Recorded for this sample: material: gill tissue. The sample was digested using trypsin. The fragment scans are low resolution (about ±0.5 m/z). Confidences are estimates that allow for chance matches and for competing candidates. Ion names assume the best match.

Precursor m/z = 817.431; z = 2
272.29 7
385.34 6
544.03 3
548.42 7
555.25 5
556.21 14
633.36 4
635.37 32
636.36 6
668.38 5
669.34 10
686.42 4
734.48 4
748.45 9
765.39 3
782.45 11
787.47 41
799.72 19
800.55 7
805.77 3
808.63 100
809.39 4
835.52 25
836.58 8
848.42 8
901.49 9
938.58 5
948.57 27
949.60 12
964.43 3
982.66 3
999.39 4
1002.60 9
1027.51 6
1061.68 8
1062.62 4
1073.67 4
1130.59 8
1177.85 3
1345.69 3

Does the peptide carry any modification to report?
No, none.

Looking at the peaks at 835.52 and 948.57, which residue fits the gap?
The spacing comes out at 113.05. That corresponds to leucine or isoleucine (L/I), residue mass 113.08.

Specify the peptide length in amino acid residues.
Length: 14 residues.

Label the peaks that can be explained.
272.29 -> y2 +PR, 385.34 -> y3 +L, 548.42 -> y4 +Y, 635.37 -> y5 +S, 748.45 -> y6 +I, 835.52 -> y7 +S, 948.57 -> y8 +L, 1061.68 -> y9 +I, 686.42 -> b6, 555.25 -> b5-H2O, 556.21 -> b5-NH3, 668.38 -> b6-H2O, 669.34 -> b6-NH3, 782.45 -> b7-NH3, 982.66 -> b9-NH3, 1345.69 -> b12-NH3, 808.63 -> prec-H2O++, 636.36 -> y5 isotope, 836.58 -> y7 isotope, 949.60 -> y8 isotope, 1062.62 -> y9 isotope

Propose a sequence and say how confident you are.
QTNNDILSISYLPR - 99%

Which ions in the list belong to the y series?
y2, y3, y4, y5, y6, y7, y8 and y9.

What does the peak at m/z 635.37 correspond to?
What appears at m/z 635.37 is y5, namely the last 5 residues (SYLPR), charge 1+.